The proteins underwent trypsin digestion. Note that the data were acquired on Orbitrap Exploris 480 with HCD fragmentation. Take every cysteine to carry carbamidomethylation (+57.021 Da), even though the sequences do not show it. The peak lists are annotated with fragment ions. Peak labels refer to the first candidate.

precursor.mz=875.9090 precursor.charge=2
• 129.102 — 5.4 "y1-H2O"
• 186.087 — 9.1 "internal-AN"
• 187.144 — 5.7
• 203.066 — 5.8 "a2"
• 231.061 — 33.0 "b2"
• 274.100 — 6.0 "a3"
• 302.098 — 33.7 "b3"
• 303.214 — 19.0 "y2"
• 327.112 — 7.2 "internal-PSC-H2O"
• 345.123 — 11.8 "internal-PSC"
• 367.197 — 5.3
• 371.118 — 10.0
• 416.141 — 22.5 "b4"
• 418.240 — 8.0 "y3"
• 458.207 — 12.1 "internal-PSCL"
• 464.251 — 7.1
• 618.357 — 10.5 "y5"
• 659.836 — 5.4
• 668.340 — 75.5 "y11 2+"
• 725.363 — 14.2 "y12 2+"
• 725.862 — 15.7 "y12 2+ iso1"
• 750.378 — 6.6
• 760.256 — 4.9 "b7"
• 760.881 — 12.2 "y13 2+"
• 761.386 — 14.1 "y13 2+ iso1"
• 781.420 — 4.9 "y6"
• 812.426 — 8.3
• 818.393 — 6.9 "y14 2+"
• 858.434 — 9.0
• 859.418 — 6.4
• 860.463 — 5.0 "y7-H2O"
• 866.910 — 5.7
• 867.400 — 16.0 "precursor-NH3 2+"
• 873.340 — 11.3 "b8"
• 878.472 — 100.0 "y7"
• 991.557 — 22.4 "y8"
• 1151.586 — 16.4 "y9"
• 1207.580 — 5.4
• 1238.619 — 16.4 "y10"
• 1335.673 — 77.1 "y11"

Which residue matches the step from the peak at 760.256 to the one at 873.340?
The gap is 113.084, which matches leucine or isoleucine (L/I), residue mass 113.084.

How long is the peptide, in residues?
Residues: 15.

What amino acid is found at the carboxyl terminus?
K = lysine.

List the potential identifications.
  DDANPSCLPYSIDRK (confident)

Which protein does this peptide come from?
Alkaline phosphatase 3 (phoB_2, A0A6N2X5A1, Bacteroides intestinalis), residues 216 to 230; it is shared, with other genes numbering 6.

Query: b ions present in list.
b2, b3, b4, b7 and b8.

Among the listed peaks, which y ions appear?
y2, y3, y5, y6, y7, y8, y9, y10, y11, y12, y13 and y14.